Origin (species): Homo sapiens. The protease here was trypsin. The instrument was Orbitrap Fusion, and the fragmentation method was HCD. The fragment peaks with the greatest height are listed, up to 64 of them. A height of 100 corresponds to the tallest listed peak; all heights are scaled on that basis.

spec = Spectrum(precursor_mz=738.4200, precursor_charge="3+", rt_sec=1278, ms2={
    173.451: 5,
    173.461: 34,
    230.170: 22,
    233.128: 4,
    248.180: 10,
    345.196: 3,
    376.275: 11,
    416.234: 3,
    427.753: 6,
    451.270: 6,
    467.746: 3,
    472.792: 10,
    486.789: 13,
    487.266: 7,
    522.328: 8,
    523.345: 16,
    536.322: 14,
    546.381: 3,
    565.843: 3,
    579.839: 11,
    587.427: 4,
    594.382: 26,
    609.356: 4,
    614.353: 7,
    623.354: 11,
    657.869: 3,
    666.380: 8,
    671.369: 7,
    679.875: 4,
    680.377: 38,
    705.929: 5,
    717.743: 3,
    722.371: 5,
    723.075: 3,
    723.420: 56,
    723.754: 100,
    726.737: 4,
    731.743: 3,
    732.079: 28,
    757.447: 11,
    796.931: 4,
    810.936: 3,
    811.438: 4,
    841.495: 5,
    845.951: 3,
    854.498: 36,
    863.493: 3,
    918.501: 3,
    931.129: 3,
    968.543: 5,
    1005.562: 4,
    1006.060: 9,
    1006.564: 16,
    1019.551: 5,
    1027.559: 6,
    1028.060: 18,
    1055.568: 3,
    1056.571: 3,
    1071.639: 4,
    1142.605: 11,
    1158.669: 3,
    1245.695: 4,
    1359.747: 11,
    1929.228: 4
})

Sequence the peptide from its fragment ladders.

Neutral precursor mass: 2212.238 Da, from m/z 738.4200 at charge 3+.

y series, read from the C-terminus, beginning at water plus a proton (19.018):
y1 376.275: +357.257 = K(+229.16)
y2 523.345: +147.070 = F
y3 594.382: +71.037 = A
y4 757.447: +163.065 = Y
y5 854.498: +97.051 = P
y6 968.543: +114.045 = N
y7 1055.568: +87.025 = S
y8 1142.605: +87.037 = S
Intact peptide (MH+) less the final y ion: 1070.64 = an open gap

From the N-terminus, the b series, with one proton (1.007) as its origin:
b1 587.427: +586.420 = K(+229.16) with the terminal +229.16
b 1071.639: +484.212 = an open gap
b 1158.669: +87.030 = S
b 1245.695: +87.026 = S
b 1359.747: +114.052 = N

What the steps support is [TMT6plex]-K[TMT6plex]<gap 484.212>SSNPYAFK[TMT6plex]; they leave the rest open.

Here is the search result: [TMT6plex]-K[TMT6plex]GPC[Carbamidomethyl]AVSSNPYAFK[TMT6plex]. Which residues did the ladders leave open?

484.212 Da is GPC[Carbamidomethyl]AV, whose residues add up to 484.210.
Whole peptide: calculated 2212.228 Da, measured 2212.238.

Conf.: high, 99%
Assigned peaks: tag ion at 230.170, y1 at 376.275, y5^2 at 427.753, b4^2 at 451.270, b5^2 at 486.789, y2 at 523.345, b6^2 at 536.322, b7^2 at 579.839, b1 at 587.427, y3 at 594.382, b8-18^2 at 614.353, b8^2 at 623.354, b9-18^2 at 671.369, b9^2 at 680.377, y4 at 757.447, b12^2 at 845.951, y5 at 854.498, y6 at 968.543, y7 at 1055.568, y7+i at 1056.571, b6 at 1071.639, y8 at 1142.605, b7 at 1158.669, b8 at 1245.695, b9 at 1359.747